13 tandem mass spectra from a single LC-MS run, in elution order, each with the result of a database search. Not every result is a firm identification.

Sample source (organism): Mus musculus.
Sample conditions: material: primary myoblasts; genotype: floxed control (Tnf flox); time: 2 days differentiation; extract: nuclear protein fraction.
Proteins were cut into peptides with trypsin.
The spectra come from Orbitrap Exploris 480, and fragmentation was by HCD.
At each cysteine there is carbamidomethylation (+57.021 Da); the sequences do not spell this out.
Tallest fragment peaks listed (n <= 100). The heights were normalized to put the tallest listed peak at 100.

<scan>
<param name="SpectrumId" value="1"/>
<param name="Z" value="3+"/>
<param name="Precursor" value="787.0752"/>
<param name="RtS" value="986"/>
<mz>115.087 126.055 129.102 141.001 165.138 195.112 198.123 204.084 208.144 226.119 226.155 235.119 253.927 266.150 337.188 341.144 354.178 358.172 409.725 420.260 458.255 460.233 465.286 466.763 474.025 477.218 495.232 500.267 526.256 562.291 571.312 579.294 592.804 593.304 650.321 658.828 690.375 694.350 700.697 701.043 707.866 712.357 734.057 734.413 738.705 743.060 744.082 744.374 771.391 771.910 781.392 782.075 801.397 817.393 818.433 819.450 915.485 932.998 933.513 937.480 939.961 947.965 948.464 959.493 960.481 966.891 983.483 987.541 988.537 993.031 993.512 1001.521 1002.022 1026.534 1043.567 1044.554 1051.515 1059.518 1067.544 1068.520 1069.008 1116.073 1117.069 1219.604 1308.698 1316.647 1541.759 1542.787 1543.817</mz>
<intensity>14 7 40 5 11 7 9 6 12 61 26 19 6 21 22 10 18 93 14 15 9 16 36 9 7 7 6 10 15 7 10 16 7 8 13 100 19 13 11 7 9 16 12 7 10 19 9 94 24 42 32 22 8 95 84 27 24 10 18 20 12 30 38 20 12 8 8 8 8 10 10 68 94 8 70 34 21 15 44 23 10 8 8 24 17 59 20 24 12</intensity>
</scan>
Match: KPPAAPQQPQPPAPHPPQHPQN (99%)
Peak annotations:
195.11 internal PP
198.12 internal PQ-CO
208.14 b_2-H2O
226.12 internal PQ
226.16 b_2
235.12 internal PH
266.15 internal PPA
337.19 b_7-NH3(2+)
341.14 y_3-NH3
354.18 internal PQQ
358.17 y_3
409.73 b_8(2+)
458.26 b_9(2+)
460.23 internal HPPQ
465.29 b_5
477.22 y_4-H2O
495.23 y_4
526.26 y_9(2+)
562.29 b_11-NH3(2+)
593.30 internal PAAPQQ
650.32 y_12-NH3(2+)
658.83 y_12(2+)
744.37 y_21(3+)
771.39 y_14(2+)
771.91 b_15(2+)
781.39 parent-NH3(3+)
817.39 y_7
933.00 b_18(2+)
947.97 y_17(2+)
948.46 y_17(2+) iso1
983.48 y_18(2+)
1001.52 b_19(2+)
1002.02 b_19(2+) iso1
1026.53 b_10-NH3
1043.57 b_10
1051.52 y_9
1067.54 y_20(2+)
1116.07 y_21(2+)
1219.60 y_11
1308.70 b_13
1316.65 y_12
1541.76 y_14
1542.79 b_15

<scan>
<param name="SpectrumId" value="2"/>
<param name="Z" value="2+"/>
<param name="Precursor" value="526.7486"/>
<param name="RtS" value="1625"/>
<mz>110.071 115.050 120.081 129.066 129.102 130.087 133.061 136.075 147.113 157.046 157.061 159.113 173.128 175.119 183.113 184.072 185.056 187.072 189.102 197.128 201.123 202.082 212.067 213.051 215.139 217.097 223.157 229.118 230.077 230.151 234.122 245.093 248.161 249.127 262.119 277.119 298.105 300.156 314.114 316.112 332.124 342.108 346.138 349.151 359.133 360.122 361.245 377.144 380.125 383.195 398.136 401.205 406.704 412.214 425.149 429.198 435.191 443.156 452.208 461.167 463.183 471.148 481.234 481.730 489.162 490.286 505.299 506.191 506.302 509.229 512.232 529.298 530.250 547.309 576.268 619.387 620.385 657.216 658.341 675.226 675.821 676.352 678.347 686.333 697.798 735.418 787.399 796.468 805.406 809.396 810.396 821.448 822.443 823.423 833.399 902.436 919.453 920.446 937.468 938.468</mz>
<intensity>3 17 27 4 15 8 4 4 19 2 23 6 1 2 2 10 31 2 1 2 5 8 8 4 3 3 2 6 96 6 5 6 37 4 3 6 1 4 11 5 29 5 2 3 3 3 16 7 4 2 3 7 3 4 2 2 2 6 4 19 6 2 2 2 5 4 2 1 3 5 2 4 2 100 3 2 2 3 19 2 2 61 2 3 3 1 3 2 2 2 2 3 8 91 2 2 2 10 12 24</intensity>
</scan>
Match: N(+0.98)NFEGEITK (80%) / NN(+0.98)FEGEITK (15%)
Localization is not certain.
Peak annotations (top candidate):
120.08 Imm-F
129.10 y_1-H2O
130.09 y_1-NH3
147.11 y_1
187.07 internal EG
197.13 internal IT-H2O
202.08 a_2
212.07 b_2-H2O
213.05 b_2-NH3
215.14 internal IT
230.08 b_2
230.15 y_2-H2O
234.12 internal NF-CO
248.16 y_2
262.12 internal NF
277.12 internal FE
298.11 internal EGE-H2O
300.16 internal GEI
316.11 internal EGE
349.15 a_3
359.13 b_3-H2O
360.12 b_3-NH3
361.25 y_3
377.14 b_3
401.21 internal GEIT
412.21 y_7(2+)
429.20 internal EGEI
463.18 internal FEGE
489.16 b_4-NH3
490.29 y_4
506.19 b_4
529.30 y_5-H2O
547.31 y_5
658.34 y_6-H2O
675.23 b_6-NH3
676.35 y_6
805.41 y_7-H2O
823.42 y_7
919.45 y_8-H2O
937.47 y_8

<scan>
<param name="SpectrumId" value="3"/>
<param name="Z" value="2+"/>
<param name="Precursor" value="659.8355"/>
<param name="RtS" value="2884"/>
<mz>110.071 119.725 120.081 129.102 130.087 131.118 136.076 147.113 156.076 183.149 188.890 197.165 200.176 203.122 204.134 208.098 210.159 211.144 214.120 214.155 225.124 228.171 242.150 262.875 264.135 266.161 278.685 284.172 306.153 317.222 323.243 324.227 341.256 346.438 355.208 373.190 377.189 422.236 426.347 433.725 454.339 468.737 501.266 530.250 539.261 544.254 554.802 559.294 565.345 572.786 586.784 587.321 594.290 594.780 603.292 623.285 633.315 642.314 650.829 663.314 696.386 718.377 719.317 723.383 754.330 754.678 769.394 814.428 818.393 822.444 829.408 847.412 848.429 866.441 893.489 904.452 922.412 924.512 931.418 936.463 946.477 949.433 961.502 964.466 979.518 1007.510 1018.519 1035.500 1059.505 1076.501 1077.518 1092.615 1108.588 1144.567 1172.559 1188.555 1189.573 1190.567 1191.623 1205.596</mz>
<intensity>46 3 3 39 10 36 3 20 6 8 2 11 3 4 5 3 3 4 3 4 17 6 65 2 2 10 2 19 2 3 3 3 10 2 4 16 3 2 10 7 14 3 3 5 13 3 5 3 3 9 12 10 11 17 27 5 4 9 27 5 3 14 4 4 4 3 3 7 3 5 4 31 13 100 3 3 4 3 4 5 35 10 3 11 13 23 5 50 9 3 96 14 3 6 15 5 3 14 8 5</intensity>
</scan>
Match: LQMVEMPLAHK + a sodium ion in place of a proton (+21.982 Da) (site open) (90%)
Peak annotations:
110.07 Imm-H
129.10 y_1-H2O
130.09 y_1-NH3
147.11 y_1
183.15 internal PL-CO
211.14 internal PL
214.16 a_2
225.12 b_2-NH3
242.15 b_2
266.16 y_2-H2O
284.17 y_2
355.21 y_3
373.19 b_3
539.26 y_9(2+)
565.35 y_5
586.78 b_10(2+)
594.29 y_10-H2O(2+)
594.78 y_10-NH3(2+)
603.29 y_10(2+)
623.29 b_5
650.83 parent-H2O(2+)
696.39 y_6
754.33 b_6
829.41 y_7-H2O
847.41 y_7
936.46 a_8
946.48 y_8
964.47 b_8
1007.51 a_9
1035.50 b_9
1059.51 y_9-H2O
1077.52 y_9
1144.57 a_10
1172.56 b_10
1188.56 y_10-NH3

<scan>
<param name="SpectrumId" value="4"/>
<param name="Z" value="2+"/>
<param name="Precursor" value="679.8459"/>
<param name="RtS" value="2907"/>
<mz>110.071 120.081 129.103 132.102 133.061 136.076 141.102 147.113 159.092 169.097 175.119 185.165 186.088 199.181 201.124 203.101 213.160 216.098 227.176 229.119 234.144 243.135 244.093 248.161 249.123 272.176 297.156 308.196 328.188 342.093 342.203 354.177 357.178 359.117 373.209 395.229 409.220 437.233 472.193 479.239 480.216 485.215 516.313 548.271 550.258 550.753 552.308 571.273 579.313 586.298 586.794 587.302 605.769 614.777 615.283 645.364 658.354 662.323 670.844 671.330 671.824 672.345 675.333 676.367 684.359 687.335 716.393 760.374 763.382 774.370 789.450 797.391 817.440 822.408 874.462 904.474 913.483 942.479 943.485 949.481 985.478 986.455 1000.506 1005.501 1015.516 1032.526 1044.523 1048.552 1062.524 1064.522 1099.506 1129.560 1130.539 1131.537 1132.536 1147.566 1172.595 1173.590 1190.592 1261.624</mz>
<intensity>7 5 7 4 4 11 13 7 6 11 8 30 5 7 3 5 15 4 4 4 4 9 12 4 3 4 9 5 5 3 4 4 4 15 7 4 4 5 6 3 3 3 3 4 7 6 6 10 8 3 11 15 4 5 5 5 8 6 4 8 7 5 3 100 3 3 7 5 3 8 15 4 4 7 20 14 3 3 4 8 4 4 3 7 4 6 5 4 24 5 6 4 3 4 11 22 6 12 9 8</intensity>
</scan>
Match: PAQGMGTAEVLER (90%)
Peak annotations:
141.10 a_2
169.10 b_2
175.12 y_1
297.16 b_3
342.20 internal EVL
354.18 b_4
409.22 y_7(2+)
485.22 b_5
516.31 y_4
586.79 y_11-H2O(2+)
671.33 parent-NH3(2+)
716.39 y_6
817.44 y_7
874.46 y_8
1005.50 y_9
1044.52 y_10-H2O
1062.52 y_10
1190.59 y_11
1261.62 y_12

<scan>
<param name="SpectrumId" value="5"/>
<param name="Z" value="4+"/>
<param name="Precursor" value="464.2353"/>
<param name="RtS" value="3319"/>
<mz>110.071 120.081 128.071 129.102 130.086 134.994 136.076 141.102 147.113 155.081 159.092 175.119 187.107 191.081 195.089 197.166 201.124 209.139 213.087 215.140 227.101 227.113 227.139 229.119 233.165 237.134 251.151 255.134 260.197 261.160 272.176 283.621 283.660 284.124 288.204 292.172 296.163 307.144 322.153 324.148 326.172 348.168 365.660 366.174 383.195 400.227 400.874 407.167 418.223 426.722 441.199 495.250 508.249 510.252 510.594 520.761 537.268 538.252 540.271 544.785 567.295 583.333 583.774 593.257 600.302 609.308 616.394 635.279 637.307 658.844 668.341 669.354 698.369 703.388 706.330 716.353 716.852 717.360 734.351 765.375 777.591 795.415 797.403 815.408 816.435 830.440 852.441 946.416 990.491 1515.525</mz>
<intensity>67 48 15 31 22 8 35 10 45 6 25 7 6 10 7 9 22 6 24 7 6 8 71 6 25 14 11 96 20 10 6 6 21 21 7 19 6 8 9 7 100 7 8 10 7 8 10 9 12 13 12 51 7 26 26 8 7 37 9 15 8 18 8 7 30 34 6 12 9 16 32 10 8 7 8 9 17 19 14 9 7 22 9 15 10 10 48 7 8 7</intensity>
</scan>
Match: (+26.02)-VEAPDVEVHGPDWHLK (85%) / another sequence or form (15%)
Peak annotations:
110.07 Imm-H
129.10 y_1-H2O
130.09 y_1-NH3
147.11 y_1
155.08 internal GP
159.09 Imm-W
195.09 internal HG
201.12 internal VE-CO
209.14 internal VH-CO
213.09 internal PD
227.14 a_2
229.12 internal VE
237.13 internal VH
251.15 internal HL
255.13 b_2
260.20 y_2
283.66 y_4-NH3(2+)
284.12 internal APD
292.17 y_4(2+)
324.15 internal WH
326.17 b_3
348.17 internal EVH-H2O
366.17 internal EVH
383.20 internal APDV
407.17 internal HGPD
426.72 y_7(2+)
441.20 internal PDVE
495.25 y_8(2+)
510.25 y_13(3+)
538.25 b_5
544.79 y_9(2+)
583.33 y_4
600.30 y_10-H2O(2+)
609.31 y_10(2+)
658.84 y_11(2+)
698.37 y_5
716.35 y_12(2+)
795.42 y_6
852.44 y_7

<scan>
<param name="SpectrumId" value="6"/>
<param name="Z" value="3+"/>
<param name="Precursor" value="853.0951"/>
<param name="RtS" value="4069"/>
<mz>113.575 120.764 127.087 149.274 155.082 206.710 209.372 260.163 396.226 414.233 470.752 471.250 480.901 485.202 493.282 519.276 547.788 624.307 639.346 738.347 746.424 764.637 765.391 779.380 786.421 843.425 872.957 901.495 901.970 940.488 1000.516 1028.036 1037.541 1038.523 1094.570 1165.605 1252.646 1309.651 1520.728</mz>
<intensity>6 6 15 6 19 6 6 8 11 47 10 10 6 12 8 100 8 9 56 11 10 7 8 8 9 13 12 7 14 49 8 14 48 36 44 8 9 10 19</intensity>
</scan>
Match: GSDGSVGPVGPAGPIGSAGPPGFPGAP(+15.99)GPK (30%) / GSDGSVGPVGPAGPIGSAGPPGFPGAPGP(+15.99)K (10%) / another sequence or form (60%)
Localization is not certain.
Peak annotations (top candidate):
127.09 internal GP-CO
155.08 internal GP
396.23 y_4-H2O
414.23 y_4
470.75 y_10(2+)
471.25 y_10(2+) iso1
485.20 b_6-H2O
519.28 y_11(2+)
547.79 y_12(2+)
639.35 y_7
738.35 b_9-H2O
786.42 y_8
843.43 y_9
872.96 y_20(2+)
940.49 y_10
1028.04 y_24(2+)
1037.54 y_11
1094.57 y_12
1165.61 y_13
1252.65 y_14
1309.65 y_15
1520.73 b_19

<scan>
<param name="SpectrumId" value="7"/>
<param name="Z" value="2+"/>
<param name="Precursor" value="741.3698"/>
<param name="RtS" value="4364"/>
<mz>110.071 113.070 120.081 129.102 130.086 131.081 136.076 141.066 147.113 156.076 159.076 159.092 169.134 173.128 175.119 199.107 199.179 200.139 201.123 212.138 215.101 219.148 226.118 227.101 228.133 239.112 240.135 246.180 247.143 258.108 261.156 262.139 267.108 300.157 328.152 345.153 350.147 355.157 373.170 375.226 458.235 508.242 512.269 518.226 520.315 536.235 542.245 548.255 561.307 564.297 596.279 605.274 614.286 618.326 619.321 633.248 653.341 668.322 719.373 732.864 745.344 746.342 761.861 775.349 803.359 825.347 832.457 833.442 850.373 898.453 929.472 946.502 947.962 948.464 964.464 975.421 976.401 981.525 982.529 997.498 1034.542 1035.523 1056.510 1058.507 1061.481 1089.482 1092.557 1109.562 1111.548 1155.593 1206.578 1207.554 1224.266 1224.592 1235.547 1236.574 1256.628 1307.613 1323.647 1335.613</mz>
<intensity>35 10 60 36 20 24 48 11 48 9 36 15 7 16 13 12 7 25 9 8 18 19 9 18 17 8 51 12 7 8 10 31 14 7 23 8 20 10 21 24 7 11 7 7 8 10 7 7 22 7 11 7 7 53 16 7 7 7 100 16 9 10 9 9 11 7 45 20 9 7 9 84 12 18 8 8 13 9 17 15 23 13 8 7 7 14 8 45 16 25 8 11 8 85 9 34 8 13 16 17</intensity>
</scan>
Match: GTVDYNITGWLDK (99%)
Peak annotations:
129.10 y_1-H2O
130.09 y_1-NH3
131.08 a_2
136.08 Imm-Y
141.07 b_2-H2O
147.11 y_1
159.08 b_2
159.09 Imm-W
173.13 internal TV-CO
200.14 internal NI-CO
201.12 internal TV
215.10 internal VD
228.13 internal NI
240.14 b_3-H2O
262.14 y_2
345.15 internal TGW
355.16 b_4-H2O
373.17 b_4
375.23 y_3
508.24 a_5
518.23 b_5-H2O
536.24 b_5
561.31 y_4
618.33 y_5
633.25 b_6-NH3
719.37 y_6
732.86 parent-NH3(2+)
745.34 b_7-H2O
746.34 b_7-NH3
832.46 y_7
929.47 y_8-NH3
946.50 y_8
1109.56 y_9
1206.58 y_10-H2O
1207.55 y_10-NH3
1224.59 y_10
1323.65 y_11
1335.61 b_12

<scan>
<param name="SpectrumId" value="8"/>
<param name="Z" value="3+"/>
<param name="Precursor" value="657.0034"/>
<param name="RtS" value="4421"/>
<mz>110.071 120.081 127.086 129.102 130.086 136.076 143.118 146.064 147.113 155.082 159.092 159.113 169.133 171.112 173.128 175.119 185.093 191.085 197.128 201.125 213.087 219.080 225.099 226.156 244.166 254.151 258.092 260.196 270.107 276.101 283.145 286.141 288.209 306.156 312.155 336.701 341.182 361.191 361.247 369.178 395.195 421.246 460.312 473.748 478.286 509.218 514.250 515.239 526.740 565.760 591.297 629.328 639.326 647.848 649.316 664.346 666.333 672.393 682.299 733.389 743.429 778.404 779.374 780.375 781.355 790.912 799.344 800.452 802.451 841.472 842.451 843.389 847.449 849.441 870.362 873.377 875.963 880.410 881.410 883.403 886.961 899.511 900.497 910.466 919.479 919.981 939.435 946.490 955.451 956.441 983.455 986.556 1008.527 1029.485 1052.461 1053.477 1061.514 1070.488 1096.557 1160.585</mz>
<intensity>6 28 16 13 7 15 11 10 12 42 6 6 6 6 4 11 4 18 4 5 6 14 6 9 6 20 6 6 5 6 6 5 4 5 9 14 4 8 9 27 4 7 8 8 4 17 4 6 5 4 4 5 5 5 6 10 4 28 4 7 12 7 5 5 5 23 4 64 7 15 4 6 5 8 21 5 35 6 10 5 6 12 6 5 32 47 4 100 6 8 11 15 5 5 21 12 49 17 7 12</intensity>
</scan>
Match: MSGIDATTALSVGAPDVTLK with a sodium ion in place of a proton (+21.982 Da); the site is not settled (90%)
Peak annotations:
129.10 y_1-H2O
130.09 y_1-NH3
147.11 y_1
191.09 a_2
219.08 b_2
258.09 b_3-H2O
260.20 y_2
276.10 b_3
312.16 internal PDV
336.70 y_6(2+)
361.25 y_3
460.31 y_4
672.39 y_6
743.43 y_7
790.91 y_16(2+)
800.45 y_8
847.45 y_17(2+)
870.36 b_9
875.96 y_18(2+)
899.51 y_9
910.47 y_19-H2O(2+)
919.48 y_19(2+)
919.98 y_19(2+) iso1
955.45 a_10
983.46 b_10
986.56 y_10
1052.46 b_11-H2O
1070.49 b_11

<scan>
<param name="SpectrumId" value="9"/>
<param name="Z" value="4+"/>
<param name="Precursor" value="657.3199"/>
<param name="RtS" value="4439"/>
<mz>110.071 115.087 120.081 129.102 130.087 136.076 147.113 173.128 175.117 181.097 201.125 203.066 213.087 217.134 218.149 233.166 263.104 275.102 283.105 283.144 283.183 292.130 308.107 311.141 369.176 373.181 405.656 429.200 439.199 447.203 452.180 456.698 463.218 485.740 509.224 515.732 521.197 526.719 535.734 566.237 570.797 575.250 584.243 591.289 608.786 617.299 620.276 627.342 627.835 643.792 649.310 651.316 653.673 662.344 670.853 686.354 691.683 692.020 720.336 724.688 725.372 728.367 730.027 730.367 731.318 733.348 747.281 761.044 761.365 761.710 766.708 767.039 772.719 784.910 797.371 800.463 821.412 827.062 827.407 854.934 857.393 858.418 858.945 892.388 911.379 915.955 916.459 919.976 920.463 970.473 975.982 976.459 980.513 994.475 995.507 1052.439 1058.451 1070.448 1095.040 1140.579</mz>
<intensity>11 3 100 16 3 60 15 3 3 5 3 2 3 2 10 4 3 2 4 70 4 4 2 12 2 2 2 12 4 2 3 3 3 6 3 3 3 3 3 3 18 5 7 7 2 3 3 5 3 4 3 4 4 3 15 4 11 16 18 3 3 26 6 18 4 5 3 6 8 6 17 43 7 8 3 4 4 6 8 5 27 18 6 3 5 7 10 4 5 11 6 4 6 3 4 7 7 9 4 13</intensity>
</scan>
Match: FYQN(+0.98)NKDFIDSLGLLHEQNMAK (50%) / FYQNN(+0.98)KDFIDSLGLLHEQNMAK (50%)
Localization is not certain.
Peak annotations (top candidate):
110.07 Imm-H
120.08 Imm-F
129.10 y_1-H2O
130.09 y_1-NH3
136.08 Imm-Y
147.11 y_1
201.13 y_2-NH3
203.07 internal DS
218.15 y_2
263.10 internal DF
283.14 a_2
292.13 internal YQ
311.14 b_2
429.20 y_7(2+)
439.20 b_3
463.22 internal FIDS
485.74 y_8(2+)
521.20 internal YQN(+0.98)N
570.80 y_10(2+)
591.29 y_5
627.34 y_11(2+)
643.79 b_10(2+)
653.67 y_17(3+)
662.34 y_12-NH3(2+)
670.85 y_12(2+)
691.68 y_18(3+)
692.02 y_18(3+) iso1
720.34 y_6
728.37 y_13(2+)
730.03 y_19(3+)
772.72 y_20(3+)
784.91 y_14(2+)
827.06 y_21(3+)
857.39 y_7
911.38 b_7
915.96 y_16(2+)
916.46 y_16(2+) iso1
970.47 y_8
1058.45 b_8
1140.58 y_10

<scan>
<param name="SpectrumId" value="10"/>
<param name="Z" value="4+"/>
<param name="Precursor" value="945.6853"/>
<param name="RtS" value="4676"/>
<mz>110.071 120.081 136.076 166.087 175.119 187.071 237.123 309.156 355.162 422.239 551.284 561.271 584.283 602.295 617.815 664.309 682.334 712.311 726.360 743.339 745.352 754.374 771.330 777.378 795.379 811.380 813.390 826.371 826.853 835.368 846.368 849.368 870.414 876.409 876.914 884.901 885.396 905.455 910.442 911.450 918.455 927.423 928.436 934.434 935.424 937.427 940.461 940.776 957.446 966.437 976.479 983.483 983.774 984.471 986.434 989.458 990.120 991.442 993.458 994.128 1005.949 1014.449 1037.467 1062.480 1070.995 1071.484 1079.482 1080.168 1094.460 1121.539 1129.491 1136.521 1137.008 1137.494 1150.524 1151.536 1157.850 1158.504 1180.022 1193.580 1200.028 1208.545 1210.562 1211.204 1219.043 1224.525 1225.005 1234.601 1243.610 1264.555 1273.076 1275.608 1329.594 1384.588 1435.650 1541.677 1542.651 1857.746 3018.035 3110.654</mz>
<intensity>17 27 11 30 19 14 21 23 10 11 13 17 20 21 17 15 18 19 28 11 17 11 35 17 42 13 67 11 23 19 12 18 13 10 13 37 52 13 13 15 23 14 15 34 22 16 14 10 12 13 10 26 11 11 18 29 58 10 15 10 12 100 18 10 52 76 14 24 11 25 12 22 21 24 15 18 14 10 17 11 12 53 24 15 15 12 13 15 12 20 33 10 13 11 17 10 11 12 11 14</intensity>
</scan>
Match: NPHTYLSPPNIEGSMICVVQGTYAYHHYMQDR selected as M+1 (99%)
Peak annotations:
110.07 Imm-H
136.08 Imm-Y
175.12 y_1
187.07 internal EG
309.16 internal PPN
355.16 b_6-NH3(2+)
422.24 internal PPNI
551.28 internal PPNIE
561.27 b_10(2+)
617.82 b_11(2+)
682.33 b_12(2+)
712.31 y_5
726.36 b_6
745.35 b_14-H2O(2+)
754.37 b_14(2+)
771.33 y_12(2+)
795.38 b_7-H2O
811.38 b_15-NH3(2+)
813.39 b_7
826.37 y_13-H2O(2+)
826.85 y_13-NH3(2+)
835.37 y_13(2+)
849.37 y_6
876.41 b_16(2+)
876.91 b_16(2+) iso1
884.90 y_14(2+)
885.40 y_14(2+) iso1
910.44 b_8
911.45 b_8 iso1
934.43 y_15(2+)
986.43 y_7
989.46 y_25(3+)
1005.95 y_16-NH3(2+)
1014.45 y_16(2+)
1062.48 y_17-NH3(2+)
1071.00 y_17(2+)
1121.54 b_10
1136.52 y_18(2+)
1180.02 y_19(2+)
1200.03 y_20-NH3(2+)
1208.55 y_20(2+)
1234.60 b_11
1264.56 y_21-NH3(2+)
1273.08 y_21(2+)
1329.59 y_22(2+)
1541.68 y_12

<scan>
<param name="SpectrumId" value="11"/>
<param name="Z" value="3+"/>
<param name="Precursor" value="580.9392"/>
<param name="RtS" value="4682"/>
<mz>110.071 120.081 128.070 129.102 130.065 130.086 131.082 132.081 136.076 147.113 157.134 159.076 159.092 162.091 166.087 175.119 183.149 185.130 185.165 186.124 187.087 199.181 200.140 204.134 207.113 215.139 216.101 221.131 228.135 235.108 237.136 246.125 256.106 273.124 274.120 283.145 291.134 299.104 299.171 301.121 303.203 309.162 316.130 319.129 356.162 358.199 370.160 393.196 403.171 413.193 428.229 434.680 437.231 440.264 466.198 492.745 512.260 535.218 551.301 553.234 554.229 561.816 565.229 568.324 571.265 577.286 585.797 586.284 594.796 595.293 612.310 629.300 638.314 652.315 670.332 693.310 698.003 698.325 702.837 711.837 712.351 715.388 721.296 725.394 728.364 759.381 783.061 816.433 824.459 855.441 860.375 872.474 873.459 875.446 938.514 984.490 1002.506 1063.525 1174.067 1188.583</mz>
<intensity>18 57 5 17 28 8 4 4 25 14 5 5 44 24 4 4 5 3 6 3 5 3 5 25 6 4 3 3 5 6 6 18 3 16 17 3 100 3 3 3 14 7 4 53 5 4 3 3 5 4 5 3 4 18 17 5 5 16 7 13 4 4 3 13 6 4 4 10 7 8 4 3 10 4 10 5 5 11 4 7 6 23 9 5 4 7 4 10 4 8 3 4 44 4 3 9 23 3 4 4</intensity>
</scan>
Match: (+26.02)-EYFSWEGTFQHVGK (90%)
Peak annotations:
110.07 Imm-H
120.08 Imm-F
128.07 a_1
129.10 y_1-H2O
130.09 y_1-NH3
131.08 internal GT-CO
136.08 Imm-Y
147.11 y_1
159.08 internal GT
159.09 Imm-W
186.12 y_2-H2O
204.13 y_2
207.11 internal FS-CO
235.11 internal FS
237.14 internal HV
246.13 internal SW-CO
274.12 internal SW
291.13 a_2
301.12 b_2-H2O
303.20 y_3
316.13 internal WE
319.13 b_2
358.20 y_6(2+)
413.19 internal FQH
428.23 y_8-H2O(2+)
437.23 y_8(2+)
440.26 y_4
466.20 b_3
492.75 y_9-H2O(2+)
512.26 internal FQHV
535.22 b_4-H2O
551.30 y_5-NH3
553.23 b_4
568.32 y_5
585.80 y_10-H2O(2+)
586.28 y_10-NH3(2+)
594.80 y_10(2+)
595.29 y_10(2+) iso1
629.30 y_11-H2O(2+)
638.31 y_11(2+)
702.84 y_12-H2O(2+)
711.84 y_12(2+)
715.39 y_6
721.30 b_5-H2O
816.43 y_7
855.44 y_8-H2O
873.46 y_8
984.49 y_9-H2O
1002.51 y_9
1188.58 y_10

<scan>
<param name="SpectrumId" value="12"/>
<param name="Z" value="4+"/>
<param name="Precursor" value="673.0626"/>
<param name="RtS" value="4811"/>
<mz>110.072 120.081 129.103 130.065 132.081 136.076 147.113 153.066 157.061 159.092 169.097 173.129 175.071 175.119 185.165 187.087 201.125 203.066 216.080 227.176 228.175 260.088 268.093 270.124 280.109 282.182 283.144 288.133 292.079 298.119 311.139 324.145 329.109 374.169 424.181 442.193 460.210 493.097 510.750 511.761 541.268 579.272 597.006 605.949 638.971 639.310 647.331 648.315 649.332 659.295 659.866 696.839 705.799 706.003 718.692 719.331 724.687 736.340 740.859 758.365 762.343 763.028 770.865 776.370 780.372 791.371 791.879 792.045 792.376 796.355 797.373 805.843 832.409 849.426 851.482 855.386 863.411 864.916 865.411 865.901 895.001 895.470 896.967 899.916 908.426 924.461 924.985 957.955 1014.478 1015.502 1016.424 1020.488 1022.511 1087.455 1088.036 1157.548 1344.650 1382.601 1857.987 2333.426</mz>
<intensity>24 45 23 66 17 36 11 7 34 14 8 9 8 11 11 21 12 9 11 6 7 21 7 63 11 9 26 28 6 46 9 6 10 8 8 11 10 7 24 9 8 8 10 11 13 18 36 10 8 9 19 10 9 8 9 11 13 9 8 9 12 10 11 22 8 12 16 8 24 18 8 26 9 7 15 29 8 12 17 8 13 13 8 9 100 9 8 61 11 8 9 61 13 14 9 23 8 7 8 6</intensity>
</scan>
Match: EWSDGSLVSFTHWHPFEPNNFR (99%)
Peak annotations:
110.07 Imm-H
120.08 Imm-F
159.09 Imm-W
175.12 y_1
260.09 internal SDG
288.13 a_2
298.12 b_2-H2O
374.17 internal PFE
510.75 y_8(2+)
579.27 y_9(2+)
605.95 y_14(3+)
638.97 y_15(3+)
639.31 y_15(3+) iso1
647.33 y_5
724.69 y_18(3+)
740.86 y_11(2+)
758.37 y_6-H2O
763.03 y_19(3+)
776.37 y_6
791.37 y_12(2+)
791.88 y_12(2+) iso1
792.05 y_20(3+)
792.38 y_12(2+) iso2
864.92 y_13(2+)
865.41 y_13(2+) iso1
899.92 y_14-NH3(2+)
908.43 y_14(2+)
957.96 y_15(2+)
1014.48 y_16(2+)
1020.49 y_8
1157.55 y_9

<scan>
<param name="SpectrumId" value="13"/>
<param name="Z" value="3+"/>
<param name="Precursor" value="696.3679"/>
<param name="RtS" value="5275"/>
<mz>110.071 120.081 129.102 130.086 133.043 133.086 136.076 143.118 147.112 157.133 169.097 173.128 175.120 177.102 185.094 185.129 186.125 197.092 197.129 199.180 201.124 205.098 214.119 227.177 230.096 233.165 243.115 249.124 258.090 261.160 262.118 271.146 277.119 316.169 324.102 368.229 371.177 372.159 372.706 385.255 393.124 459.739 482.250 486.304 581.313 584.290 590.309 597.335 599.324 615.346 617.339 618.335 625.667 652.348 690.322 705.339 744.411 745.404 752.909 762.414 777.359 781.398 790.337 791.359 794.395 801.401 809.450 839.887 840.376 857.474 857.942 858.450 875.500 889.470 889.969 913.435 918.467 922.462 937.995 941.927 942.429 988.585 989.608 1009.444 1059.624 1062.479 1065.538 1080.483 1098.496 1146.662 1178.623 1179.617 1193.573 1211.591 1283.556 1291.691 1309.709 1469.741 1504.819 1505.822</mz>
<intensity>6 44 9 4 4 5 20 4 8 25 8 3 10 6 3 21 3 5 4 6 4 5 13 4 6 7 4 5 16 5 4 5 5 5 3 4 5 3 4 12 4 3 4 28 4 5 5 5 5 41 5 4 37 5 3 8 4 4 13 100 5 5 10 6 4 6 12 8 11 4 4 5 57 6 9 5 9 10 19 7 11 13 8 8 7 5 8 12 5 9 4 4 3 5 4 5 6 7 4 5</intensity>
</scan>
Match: ALMTTVCYSAIIFETPLR selected as M+1 (99%)
Peak annotations:
120.08 Imm-F
133.04 Imm-C(cam)
136.08 Imm-Y
157.13 a_2
173.13 internal TV-CO
175.12 y_1
185.13 b_2
199.18 internal II-CO
201.12 internal TV
227.18 internal II
233.17 internal IF-CO
249.12 internal FE-CO
261.16 internal IF
277.12 internal FE
316.17 b_3
324.10 internal CY
368.23 y_3-NH3
372.71 y_6-H2O(2+)
385.26 y_3
486.30 y_4
597.34 y_5-H2O
599.32 b_6-H2O
615.35 y_5
617.34 b_6
744.41 y_6-H2O
762.41 y_6
777.36 b_7
857.47 y_7-H2O
875.50 y_7
988.59 y_8
1009.44 b_9-H2O
1059.62 y_9
1080.48 b_10-H2O
1098.50 b_10
1146.66 y_10
1193.57 b_11-H2O
1211.59 b_11
1291.69 y_11-H2O
1309.71 y_11
1469.74 y_12